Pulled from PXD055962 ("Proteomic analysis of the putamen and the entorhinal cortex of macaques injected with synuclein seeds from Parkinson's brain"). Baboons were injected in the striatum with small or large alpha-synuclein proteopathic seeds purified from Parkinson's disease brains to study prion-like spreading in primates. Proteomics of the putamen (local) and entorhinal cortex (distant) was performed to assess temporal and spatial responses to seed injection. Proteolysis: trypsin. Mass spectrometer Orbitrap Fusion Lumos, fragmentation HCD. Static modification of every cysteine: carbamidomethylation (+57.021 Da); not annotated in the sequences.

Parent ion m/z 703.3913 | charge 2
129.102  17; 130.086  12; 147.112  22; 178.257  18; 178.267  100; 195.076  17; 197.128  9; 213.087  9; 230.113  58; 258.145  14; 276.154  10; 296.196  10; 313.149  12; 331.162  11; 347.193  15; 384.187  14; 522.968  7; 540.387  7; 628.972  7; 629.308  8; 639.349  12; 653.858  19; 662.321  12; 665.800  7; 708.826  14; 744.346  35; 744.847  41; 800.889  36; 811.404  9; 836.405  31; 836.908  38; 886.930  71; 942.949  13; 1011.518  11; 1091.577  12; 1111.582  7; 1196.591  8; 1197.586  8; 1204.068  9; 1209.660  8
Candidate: VPVVSLHSTGNPAK
Confidence: strong, 90%
Other possibilities: none close
Modified residues: none
Formula: C62H104N18O19
Explained intensity: 16%
Bond coverage: 7 of 13
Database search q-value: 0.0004
Source protein: Dipeptidyl peptidase like 10 (DPP10, A0A2I3N9R2)
Protein positions: 502-515
Precursor neutral mass: 1404.768 Da
Peak annotations: {"129.10": "y1-H2O", "130.09": "y1-NH3", "147.11": "y1", "197.13": "b2", "296.20": "b3", "653.86": "y13^2+", "811.40": "y8", "1011.52": "y10", "1091.58": "b11", "1209.66": "y12"}